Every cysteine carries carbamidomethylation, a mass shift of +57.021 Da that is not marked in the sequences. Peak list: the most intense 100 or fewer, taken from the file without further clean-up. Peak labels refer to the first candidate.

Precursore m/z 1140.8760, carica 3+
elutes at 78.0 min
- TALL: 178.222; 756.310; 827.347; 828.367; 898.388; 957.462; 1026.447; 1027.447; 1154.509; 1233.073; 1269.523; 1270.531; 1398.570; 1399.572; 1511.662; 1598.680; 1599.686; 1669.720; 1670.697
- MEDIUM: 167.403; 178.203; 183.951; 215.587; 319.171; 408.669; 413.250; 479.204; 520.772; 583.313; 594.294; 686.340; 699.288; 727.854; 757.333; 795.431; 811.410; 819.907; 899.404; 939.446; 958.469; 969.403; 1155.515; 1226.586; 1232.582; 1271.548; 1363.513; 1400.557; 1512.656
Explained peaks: 319.171 (y3), 479.204 (y4), 699.288 (y6), 756.310 (y7), 827.347 (y8), 898.388 (y9), 969.403 (y10), 1026.447 (y11), 1154.509 (y12), 1269.523 (y13), 1398.570 (y14), 1511.662 (y15), 1598.680 (y16), 1669.720 (y17), 1232.582 (y26^2), 686.340 (b6), 957.462 (b9), 1226.586 (b12), 727.854 (b15^2), 819.907 (b17^2), 811.410 (b8-NH3), 939.446 (b9-H2O), 413.250 (int K[+114.0429]GL), 958.469 (b9 isotope), 1027.447 (y11 isotope), 1155.515 (y12 isotope), 1233.073 (y26^2 isotope), 1270.531 (y13 isotope), 1399.572 (y14 isotope), 1512.656 (y15 isotope), 1599.686 (y16 isotope)
Assignment: DSK[+114.0429]GLAAAEPTANGGLALASIEDQGAAAGGYCGSR [0.99]
PTMs: a diglycine remnant of ubiquitin on K3
Molecular formula: C140H226N44O54S
Calculated mass: 3419.6012 Da
Precursor mass error: +1.5 ppm
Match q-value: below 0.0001
From protein: Neutral amino acid transporter B(0) (SLC1A5, Q15758)
Residues: 8-42
Species: Homo sapiens

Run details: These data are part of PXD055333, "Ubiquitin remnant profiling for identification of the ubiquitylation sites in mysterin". Taxon: Homo sapiens. Recorded for this sample: strain: HEK293T; material: cells; genotype: mysterin ATPase mutant (K2426A/K2775A) overexpression; extract: K-ε-GG ubiquitin remnant peptide enrichment. The digest was prepared with trypsin. Instrument and fragmentation method: Orbitrap Fusion Lumos, HCD.